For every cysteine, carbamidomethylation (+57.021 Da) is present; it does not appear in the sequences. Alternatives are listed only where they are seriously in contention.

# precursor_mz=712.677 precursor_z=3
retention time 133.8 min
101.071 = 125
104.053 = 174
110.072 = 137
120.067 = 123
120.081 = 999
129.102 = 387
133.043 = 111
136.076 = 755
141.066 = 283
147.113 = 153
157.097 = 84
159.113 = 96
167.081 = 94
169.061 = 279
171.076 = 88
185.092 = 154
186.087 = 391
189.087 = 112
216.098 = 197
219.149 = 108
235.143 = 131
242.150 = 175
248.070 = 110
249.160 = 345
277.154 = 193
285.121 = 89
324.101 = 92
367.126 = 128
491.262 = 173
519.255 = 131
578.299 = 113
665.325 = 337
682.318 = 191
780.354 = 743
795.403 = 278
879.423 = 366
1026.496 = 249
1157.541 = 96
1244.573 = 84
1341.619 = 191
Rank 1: IYFGSNIPSMFVDSSCALK (prob. 0.99)
Modifications: only the fixed ones
Molecular formula: C96H146N22O29S2
Theoretical neutral mass: 2135.0067 Da
Bonds covered: 12 of 18
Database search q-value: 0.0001
Source protein: Erlin-1 (Erlin1, Q91X78)
Position in protein: 297-315
Species: Mus musculus
Neutral mass: 2135.009 Da
Identified fragments: 147.113 -> y1; 491.262 -> y4; 578.299 -> y5; 665.325 -> y6; 780.354 -> y7; 879.423 -> y8; 1026.496 -> y9; 1157.541 -> y10; 1244.573 -> y11; 1341.619 -> y12; 277.154 -> b2; 682.318 -> b6; 795.403 -> b7; 129.102 -> y1-18; 249.160 -> a2; 157.097 -> internal-PS-28; 167.081 -> internal-PS-18; 185.092 -> internal-PS; 248.070 -> internal-SC; 104.053 -> Imm-M; 120.081 -> Imm-F; 133.043 -> Imm-C(cam); 136.076 -> Imm-Y

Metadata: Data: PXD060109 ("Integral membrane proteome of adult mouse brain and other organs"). Biological source: Mus musculus. Experimental condition: genotype: wild type; material: intestine; extract: integral membrane fraction (carbonate-extracted); time: adult. The proteins had been digested by trypsin.